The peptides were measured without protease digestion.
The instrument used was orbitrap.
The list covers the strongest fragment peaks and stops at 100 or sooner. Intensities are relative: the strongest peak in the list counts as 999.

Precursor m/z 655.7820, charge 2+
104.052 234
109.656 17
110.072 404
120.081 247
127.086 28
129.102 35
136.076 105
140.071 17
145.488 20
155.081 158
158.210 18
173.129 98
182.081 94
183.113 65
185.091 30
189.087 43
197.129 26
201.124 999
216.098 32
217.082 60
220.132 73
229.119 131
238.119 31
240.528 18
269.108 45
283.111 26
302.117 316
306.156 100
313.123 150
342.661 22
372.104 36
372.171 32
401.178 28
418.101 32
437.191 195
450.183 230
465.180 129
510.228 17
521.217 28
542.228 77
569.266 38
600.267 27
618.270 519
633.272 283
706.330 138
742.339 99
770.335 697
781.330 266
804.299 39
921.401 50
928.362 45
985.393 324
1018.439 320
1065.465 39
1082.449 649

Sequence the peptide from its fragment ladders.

Precursor: m/z 655.7820; charge: 2+; neutral mass: 1309.549 Da.

y series, C-terminal residue first, counted from water plus a proton (19.018):
y1 182.081: +163.063 = Y
y2 313.123: +131.042 = M
y3 450.183: +137.060 = H
y4 521.217: +71.034 = A
y5 618.270: +97.053 = P
y6 781.330: +163.060 = Y
y7 928.362: +147.032 = M(+15.99)
y8 985.393: +57.031 = G
y9 1082.449: +97.056 = P
From the final y ion to the whole peptide (MH+): 228.11 = maybe D + L/I, or E + V, or M + P; order not shown

These steps get as far as {228.11}PGM(ox)YPAHMY, leaving the gaps open.

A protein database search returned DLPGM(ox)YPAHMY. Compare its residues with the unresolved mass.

228.11 = DL (calculated 228.111)
Its calculated mass is 1309.547 Da, and the precursor gives 1309.549.

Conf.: 0.99
Marked peaks: [(201.124, "a2"), (1082.449, "y9"), (618.270, "y5"), (110.072, "immonium H"), (985.393, "y8"), (302.117, "internal PGM(ox)"), (633.272, "internal PGM(ox)YPA"), (781.330, "y6"), (104.052, "immonium M"), (450.183, "y3"), (155.081, "internal PG"), (313.123, "y2"), (229.119, "b2"), (465.180, "internal PGM(ox)Y"), (136.076, "immonium Y"), (306.156, "internal PAH"), (182.081, "y1"), (928.362, "y7"), (269.108, "internal HM"), (521.217, "y4"), (127.086, "internal PG-28")]